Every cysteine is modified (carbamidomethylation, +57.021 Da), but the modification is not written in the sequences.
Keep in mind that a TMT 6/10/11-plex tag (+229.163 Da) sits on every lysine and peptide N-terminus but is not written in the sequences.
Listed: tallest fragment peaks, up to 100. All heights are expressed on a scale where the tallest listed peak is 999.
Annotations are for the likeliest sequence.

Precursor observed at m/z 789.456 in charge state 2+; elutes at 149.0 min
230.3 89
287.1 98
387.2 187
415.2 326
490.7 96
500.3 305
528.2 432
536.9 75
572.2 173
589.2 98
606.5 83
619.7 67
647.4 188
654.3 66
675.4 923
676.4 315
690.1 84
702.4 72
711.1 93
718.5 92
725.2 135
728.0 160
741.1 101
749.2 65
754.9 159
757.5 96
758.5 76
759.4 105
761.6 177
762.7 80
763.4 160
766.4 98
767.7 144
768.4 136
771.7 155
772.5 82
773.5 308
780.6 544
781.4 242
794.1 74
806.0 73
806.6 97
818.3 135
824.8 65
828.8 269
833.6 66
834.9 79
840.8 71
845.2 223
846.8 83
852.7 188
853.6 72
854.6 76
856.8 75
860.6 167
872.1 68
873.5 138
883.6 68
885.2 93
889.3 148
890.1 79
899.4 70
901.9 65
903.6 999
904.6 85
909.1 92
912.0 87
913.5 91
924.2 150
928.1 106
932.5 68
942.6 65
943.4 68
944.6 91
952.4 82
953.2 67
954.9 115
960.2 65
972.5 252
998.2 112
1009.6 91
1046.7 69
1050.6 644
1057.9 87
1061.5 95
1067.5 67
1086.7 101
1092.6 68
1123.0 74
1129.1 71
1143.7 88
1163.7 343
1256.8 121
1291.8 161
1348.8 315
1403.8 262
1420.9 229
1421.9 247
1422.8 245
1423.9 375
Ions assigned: b1 (287.1) | a2 (387.2) | b2 (415.2) | a3 (500.3) | b3 (528.2) | y5 (606.5) | a4 (647.4) | b4 (675.4) | b4 isotope (676.4) | b5 (772.5) | parent-H2O++ (780.6) | y7 (806.6) | b6 (873.5) | y8 (903.6) | y8 isotope (904.6) | a7 (944.6) | b7 (972.5) | y9 (1050.6) | b8 (1086.7) | b9 (1143.7) | y10 (1163.7) | b10 (1256.8) | y11 (1291.8) | b11 (1403.8)
Rank 1: GQIFPTVNGLFR [secure, 99%]
Modified residues: only the fixed ones
Elemental formula: C71[13C]4H117N18[15N]O18
Share of listed intensity explained: 44%
Backbone bonds with an ion: 11 of 11
Precursor neutral mass: 1576.897 Da
Order not fixed by the main ion series: none

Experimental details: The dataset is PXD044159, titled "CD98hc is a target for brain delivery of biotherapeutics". In terms of species, the sample is from Homo sapiens. Protein cleavage by trypsin. Instrument: Orbitrap Fusion; fragmentation: CID. MS2 resolution: low (0.5 m/z tolerance).